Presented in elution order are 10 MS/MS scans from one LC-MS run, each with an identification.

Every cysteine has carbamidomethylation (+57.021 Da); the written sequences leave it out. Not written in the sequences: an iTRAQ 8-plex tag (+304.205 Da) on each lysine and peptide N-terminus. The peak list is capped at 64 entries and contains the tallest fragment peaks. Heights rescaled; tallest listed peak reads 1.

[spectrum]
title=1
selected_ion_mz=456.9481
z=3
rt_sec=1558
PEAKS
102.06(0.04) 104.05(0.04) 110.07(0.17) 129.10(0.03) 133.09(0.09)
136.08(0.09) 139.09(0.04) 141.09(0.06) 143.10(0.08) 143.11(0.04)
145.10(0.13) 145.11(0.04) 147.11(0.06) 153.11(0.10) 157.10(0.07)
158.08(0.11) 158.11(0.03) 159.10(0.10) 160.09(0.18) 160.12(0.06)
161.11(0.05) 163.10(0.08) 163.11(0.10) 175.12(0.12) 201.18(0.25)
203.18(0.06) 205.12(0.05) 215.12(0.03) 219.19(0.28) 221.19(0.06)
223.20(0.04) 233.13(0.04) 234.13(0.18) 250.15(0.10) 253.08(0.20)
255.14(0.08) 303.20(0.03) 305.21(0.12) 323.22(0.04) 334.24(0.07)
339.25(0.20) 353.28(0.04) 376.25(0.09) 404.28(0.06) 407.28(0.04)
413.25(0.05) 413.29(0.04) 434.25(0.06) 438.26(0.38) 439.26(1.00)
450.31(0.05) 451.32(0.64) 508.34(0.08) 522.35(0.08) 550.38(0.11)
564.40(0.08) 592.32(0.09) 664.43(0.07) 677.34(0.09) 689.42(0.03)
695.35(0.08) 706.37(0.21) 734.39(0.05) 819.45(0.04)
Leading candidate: ATDNLVK (95%)
Share of listed intensity explained: 23%; Taxon: Penaeus vannamei; Observed mass: 1367.822 Da
Peak identities: tag ion at 305.21 | b1+ at 376.25 | y5-NH3++ at 438.26 | y1+ at 451.32 | y2+ at 550.38 | b3+ at 592.32 | b4+ at 706.37 | b5+ at 819.45

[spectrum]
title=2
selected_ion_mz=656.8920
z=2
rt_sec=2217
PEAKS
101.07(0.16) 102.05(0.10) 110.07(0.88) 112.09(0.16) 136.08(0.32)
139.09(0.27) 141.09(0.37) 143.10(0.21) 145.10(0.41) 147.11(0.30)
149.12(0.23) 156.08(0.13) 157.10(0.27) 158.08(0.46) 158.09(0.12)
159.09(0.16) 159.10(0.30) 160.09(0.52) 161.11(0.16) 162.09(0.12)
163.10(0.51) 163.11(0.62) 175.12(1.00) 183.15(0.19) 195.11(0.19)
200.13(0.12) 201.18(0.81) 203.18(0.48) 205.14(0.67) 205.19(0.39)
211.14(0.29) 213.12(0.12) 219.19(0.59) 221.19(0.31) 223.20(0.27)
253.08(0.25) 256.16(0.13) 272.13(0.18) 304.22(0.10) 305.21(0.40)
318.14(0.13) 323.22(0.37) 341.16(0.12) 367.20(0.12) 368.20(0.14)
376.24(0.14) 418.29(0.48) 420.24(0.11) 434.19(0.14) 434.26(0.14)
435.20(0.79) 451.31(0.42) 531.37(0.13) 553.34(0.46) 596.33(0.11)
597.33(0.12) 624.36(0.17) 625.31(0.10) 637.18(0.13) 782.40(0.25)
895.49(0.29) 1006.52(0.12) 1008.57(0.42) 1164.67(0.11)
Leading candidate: LIWHVNAR (95%)
Share of listed intensity explained: 19%; Taxon: Penaeus vannamei; Observed mass: 1311.769 Da
Peak identities: H immonium at 110.07 | R-NH3 immonium at 112.09 | y1-NH3+ at 158.09 | W immonium at 159.09 | y1+ at 175.12 | b1+ at 418.29 | b2+ at 531.37 | y5+ at 596.33 | y6+ at 782.40 | y7+ at 895.49

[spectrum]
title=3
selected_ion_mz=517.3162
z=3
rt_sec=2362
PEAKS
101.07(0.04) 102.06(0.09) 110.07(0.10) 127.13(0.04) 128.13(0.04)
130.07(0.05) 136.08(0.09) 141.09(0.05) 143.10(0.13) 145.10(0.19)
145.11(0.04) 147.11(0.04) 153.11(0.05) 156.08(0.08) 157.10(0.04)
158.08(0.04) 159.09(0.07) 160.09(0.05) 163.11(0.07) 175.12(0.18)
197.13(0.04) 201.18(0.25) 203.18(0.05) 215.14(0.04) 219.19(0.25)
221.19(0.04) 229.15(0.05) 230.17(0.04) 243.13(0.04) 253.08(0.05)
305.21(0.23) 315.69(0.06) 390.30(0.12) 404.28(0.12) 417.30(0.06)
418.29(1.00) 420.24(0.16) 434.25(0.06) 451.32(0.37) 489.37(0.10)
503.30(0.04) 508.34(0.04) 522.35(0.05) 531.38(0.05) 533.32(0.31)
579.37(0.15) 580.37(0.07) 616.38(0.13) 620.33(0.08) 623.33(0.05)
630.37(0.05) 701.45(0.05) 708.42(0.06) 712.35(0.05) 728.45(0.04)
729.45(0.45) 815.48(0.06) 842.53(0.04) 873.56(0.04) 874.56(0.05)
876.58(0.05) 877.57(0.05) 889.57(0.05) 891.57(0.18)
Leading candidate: DLPVLEGAK (99%)
Share of listed intensity explained: 29%; Taxon: Penaeus vannamei; Observed mass: 1548.927 Da
Peak identities: E immonium at 102.06 | tag ion at 305.21 | b1+ at 420.24 | y1+ at 451.32 | y2+ at 522.35 | b2+ at 533.32 | y3+ at 579.37 | b3+ at 630.37 | a4+ at 701.45 | y4+ at 708.42 | b4+ at 729.45 | b5+ at 842.53

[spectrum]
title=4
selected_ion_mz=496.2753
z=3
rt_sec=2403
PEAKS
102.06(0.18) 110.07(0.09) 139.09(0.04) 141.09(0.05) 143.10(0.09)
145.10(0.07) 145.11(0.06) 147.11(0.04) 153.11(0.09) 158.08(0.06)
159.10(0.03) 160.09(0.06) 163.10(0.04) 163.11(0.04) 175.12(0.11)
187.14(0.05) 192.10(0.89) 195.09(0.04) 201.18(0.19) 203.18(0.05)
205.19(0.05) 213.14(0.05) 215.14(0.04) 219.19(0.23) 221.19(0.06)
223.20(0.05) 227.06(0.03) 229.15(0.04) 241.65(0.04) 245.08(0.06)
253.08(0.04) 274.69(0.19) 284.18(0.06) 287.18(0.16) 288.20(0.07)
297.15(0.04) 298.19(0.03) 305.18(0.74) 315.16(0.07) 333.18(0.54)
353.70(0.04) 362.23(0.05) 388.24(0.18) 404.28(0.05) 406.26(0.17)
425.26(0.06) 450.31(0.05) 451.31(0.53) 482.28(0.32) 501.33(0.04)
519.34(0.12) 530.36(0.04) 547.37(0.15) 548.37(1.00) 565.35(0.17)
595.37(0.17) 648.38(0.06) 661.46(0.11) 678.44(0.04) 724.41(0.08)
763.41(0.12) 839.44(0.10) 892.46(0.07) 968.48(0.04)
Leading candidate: TLEDELGHLR (99%)
Share of listed intensity explained: 23%; Taxon: Penaeus vannamei; Observed mass: 1485.804 Da
Peak identities: E immonium at 102.06 | H immonium at 110.07 | y1+ at 175.12 | y3++ at 213.14 | y4++ at 241.65 | y2+ at 288.20 | y5++ at 298.19 | y6-H2O++ at 353.70 | b1+ at 406.26 | y3+ at 425.26 | y4+ at 482.28 | b2-H2O+ at 501.33 | b2+ at 519.34 | y5+ at 595.37 | b3+ at 648.38 | y6+ at 724.41 | b4+ at 763.41 | y7+ at 839.44 | b5+ at 892.46 | y8+ at 968.48

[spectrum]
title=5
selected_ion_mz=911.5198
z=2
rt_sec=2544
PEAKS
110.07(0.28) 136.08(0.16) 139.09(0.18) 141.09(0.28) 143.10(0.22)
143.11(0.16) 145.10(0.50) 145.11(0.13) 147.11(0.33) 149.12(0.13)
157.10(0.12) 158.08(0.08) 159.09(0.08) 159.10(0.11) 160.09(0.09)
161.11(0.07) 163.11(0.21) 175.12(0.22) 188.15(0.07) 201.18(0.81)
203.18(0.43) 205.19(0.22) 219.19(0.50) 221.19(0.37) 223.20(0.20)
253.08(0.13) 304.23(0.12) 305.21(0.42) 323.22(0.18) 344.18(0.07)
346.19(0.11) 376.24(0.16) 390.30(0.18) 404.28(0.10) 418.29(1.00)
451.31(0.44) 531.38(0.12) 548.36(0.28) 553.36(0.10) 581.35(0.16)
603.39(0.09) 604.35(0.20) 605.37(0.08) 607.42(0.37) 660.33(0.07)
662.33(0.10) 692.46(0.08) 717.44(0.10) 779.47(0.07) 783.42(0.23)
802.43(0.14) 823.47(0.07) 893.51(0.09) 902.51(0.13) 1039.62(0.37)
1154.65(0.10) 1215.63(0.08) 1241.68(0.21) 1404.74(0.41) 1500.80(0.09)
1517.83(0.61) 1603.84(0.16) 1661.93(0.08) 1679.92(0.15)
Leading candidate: LYSDFLGDRK (99%)
Share of listed intensity explained: 30%; Taxon: Penaeus vannamei; Observed mass: 1821.025 Da
Peak identities: Y immonium at 136.08 | a1+ at 390.30 | b1+ at 418.29 | y1+ at 451.31 | a2+ at 553.36 | b2+ at 581.35 | y2+ at 607.42 | y4+ at 779.47 | b4+ at 783.42 | precursor-H2O++ at 902.51 | y6+ at 1039.62 | y7+ at 1154.65 | b8+ at 1215.63 | y8+ at 1241.68 | y9+ at 1404.74

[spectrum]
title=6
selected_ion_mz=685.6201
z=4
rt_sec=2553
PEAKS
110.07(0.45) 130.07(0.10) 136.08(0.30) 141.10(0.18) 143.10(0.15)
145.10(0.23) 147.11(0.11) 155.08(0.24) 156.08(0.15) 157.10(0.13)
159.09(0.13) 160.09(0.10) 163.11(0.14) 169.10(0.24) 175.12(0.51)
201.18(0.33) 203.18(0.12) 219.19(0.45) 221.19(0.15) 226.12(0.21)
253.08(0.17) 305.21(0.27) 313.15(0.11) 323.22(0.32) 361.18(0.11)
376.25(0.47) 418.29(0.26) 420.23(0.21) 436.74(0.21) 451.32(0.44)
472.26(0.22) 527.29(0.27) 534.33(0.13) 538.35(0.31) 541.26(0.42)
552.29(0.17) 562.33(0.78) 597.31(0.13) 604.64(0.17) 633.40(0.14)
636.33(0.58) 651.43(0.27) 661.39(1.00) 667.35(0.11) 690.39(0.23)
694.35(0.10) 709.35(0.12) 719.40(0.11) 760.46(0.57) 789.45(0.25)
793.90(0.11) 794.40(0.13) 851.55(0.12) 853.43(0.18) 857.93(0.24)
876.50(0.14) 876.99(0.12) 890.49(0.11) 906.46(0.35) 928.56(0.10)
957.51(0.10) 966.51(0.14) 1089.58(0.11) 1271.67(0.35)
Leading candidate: AWVVPAPGASLDPAHIQQHVADR (99%)
Share of listed intensity explained: 55%; Taxon: Penaeus vannamei; Observed mass: 2738.451 Da
Peak identities: H immonium at 110.07 | internal PA-CO at 141.10 | internal PG at 155.08 | W immonium at 159.09 | internal PA at 169.10 | y1+ at 175.12 | internal APG at 226.12 | internal PGAS at 313.15 | y3+ at 361.18 | b1+ at 376.25 | a2+ at 534.33 | internal PGASLD at 541.26 | y9++ at 552.29 | b2+ at 562.33 | y5+ at 597.31 | y17+++ at 604.64 | a3+ at 633.40 | y11++ at 636.33 | b3+ at 661.39 | b4+ at 760.46 | y14++ at 793.90 | y14++ 13C at 794.40 | y7+ at 853.43 | y16++ at 857.93 | y17++ at 906.46 | b6+ at 928.56 | y8+ at 966.51 | y21++ at 1089.58 | y11+ at 1271.67

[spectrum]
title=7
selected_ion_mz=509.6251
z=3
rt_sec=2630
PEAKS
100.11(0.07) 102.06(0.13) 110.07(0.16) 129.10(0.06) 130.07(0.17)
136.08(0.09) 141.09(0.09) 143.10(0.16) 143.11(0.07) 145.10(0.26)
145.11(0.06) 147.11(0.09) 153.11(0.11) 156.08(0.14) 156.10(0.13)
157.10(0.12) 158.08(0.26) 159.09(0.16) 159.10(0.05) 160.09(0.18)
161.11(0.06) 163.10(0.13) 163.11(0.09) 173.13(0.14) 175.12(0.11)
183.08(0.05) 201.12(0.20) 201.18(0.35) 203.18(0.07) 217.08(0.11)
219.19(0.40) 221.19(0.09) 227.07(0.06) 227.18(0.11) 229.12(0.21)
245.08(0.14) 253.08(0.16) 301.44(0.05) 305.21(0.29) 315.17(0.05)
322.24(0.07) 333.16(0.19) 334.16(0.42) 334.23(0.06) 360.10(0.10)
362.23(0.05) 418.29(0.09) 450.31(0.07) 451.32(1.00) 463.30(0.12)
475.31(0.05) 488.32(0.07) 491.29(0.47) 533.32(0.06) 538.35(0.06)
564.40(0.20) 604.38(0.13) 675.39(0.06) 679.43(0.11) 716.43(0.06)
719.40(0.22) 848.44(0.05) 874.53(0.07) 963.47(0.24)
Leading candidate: WLDEDLK (99%)
Share of listed intensity explained: 31%; Taxon: Penaeus vannamei; Observed mass: 1525.853 Da
Peak identities: E immonium at 102.06 | W immonium at 159.09 | internal DED at 360.10 | y1+ at 451.32 | a1+ at 463.30 | b1+ at 491.29 | y2+ at 564.40 | b2+ at 604.38 | y3+ at 679.43 | b3+ at 719.40 | b4+ at 848.44 | b5+ at 963.47

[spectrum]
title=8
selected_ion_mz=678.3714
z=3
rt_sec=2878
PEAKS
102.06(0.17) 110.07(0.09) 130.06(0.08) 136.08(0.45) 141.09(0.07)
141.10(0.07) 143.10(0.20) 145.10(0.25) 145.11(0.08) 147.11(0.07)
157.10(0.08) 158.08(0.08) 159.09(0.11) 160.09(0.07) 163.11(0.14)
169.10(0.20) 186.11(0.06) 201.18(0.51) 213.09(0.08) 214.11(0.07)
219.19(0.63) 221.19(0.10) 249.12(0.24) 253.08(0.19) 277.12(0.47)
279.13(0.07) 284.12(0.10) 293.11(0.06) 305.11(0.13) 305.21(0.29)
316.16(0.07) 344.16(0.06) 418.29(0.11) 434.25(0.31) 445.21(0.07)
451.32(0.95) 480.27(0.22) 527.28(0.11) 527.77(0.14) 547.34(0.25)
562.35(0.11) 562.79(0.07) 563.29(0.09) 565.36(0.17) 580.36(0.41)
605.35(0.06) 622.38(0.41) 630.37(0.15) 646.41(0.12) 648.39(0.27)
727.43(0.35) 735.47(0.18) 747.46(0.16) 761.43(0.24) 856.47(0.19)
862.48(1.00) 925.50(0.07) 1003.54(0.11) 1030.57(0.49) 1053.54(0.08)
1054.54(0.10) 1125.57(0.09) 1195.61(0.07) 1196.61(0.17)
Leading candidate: ELTVDPAFEFEK (99%)
Share of listed intensity explained: 43%; Taxon: Penaeus vannamei; Observed mass: 2032.092 Da
Peak identities: E immonium at 102.06 | internal DPA at 284.12 | tag ion at 305.21 | b1+ at 434.25 | internal PAFE at 445.21 | y1+ at 451.32 | b2+ at 547.34 | y2-H2O+ at 562.35 | y2+ at 580.36 | b3-H2O+ at 630.37 | b3+ at 648.39 | y3+ at 727.43 | b4+ at 747.46 | y4+ at 856.47 | b5+ at 862.48 | y5+ at 1003.54 | b7+ at 1030.57

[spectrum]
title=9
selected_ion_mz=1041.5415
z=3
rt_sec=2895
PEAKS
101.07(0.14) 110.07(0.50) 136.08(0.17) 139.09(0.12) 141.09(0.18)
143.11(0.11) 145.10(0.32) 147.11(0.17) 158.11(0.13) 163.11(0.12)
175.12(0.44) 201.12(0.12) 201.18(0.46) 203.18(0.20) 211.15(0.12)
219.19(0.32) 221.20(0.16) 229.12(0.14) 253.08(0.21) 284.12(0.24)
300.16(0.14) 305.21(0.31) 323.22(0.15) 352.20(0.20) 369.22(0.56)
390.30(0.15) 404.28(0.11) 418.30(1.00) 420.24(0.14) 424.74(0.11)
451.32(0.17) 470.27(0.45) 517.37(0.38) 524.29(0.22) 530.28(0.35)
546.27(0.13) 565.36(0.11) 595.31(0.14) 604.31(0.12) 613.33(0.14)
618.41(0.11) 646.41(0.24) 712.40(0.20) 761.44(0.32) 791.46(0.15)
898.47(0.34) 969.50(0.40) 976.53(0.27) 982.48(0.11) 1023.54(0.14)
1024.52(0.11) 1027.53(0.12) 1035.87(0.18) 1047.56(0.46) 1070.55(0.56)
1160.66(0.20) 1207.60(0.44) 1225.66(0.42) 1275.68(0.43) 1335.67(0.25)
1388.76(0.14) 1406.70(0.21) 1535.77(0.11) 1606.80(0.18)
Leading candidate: IVEDSQAIDLQAEAQHTAGELETPPR (99%)
Share of listed intensity explained: 60%; Taxon: Penaeus vannamei; Observed mass: 3121.603 Da
Peak identities: Q immonium at 101.07 | H immonium at 110.07 | y1+ at 175.12 | internal VE-CO at 201.12 | internal VE at 229.12 | internal AID at 300.16 | y3-NH3+ at 352.20 | y3+ at 369.22 | a1+ at 390.30 | b1+ at 418.30 | y4+ at 470.27 | b2+ at 517.37 | y11-H2O++ at 595.31 | y11++ at 604.31 | a3+ at 618.41 | b3+ at 646.41 | y6+ at 712.40 | b4+ at 761.44 | y8+ at 898.47 | y9+ at 969.50 | b6+ at 976.53 | precursor-NH3+++ at 1035.87 | b7+ at 1047.56 | y10+ at 1070.55 | b8+ at 1160.66 | y11+ at 1207.60 | b9+ at 1275.68 | y12+ at 1335.67 | b10+ at 1388.76 | y13+ at 1406.70 | y15+ at 1606.80

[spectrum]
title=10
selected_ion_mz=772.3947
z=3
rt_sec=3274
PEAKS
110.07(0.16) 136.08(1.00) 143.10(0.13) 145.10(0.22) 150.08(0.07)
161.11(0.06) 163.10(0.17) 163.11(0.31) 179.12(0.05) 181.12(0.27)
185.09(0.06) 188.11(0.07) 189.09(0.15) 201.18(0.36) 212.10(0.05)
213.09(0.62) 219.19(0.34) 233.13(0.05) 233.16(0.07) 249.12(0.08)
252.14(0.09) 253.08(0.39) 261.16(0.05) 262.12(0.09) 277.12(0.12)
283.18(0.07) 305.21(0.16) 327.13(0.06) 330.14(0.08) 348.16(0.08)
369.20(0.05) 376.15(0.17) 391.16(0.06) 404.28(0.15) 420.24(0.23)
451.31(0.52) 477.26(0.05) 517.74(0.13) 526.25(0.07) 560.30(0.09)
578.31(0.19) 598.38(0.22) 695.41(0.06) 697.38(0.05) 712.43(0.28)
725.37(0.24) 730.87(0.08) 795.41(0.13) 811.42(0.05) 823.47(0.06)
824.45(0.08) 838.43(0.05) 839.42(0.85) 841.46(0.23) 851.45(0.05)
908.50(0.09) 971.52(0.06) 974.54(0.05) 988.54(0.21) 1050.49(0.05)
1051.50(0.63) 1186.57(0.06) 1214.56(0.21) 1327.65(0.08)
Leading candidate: DGTFNPDYLFENFK (99%)
Share of listed intensity explained: 62%; Observed mass: 2314.162 Da
Peak identities: Y immonium at 136.08 | internal PD-CO at 185.09 | internal NP at 212.10 | internal PD at 213.09 | internal LF-CO at 233.16 | internal TF at 249.12 | internal LF at 261.16 | internal FN at 262.12 | internal FE at 277.12 | tag ion at 305.21 | internal NPD at 327.13 | internal PDY at 376.15 | internal FEN at 391.16 | b1+ at 420.24 | y1+ at 451.31 | b2+ at 477.26 | b3-H2O+ at 560.30 | b3+ at 578.31 | y2+ at 598.38 | y3-NH3+ at 695.41 | a4+ at 697.38 | y3+ at 712.43 | b4+ at 725.37 | a5+ at 811.42 | y4-NH3+ at 824.45 | b5+ at 839.42 | y4+ at 841.46 | y5-NH3+ at 971.52 | y5+ at 988.54 | b7+ at 1051.50 | b8+ at 1214.56 | b9+ at 1327.65

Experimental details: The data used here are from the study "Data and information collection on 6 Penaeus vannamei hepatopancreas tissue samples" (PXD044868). The origin of the sample is Penaeus vannamei. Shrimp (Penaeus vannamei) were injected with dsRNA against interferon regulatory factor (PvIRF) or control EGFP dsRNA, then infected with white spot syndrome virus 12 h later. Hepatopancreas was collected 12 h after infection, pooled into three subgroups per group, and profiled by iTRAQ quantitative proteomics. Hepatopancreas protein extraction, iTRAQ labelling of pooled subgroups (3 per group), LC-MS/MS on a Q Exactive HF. Sample conditions: material: hepatopancreas; treatment: white spot syndrome virus infection; time: 12 h post infection. Enzyme used for proteolysis: trypsin. Recorded on Q Exactive HF.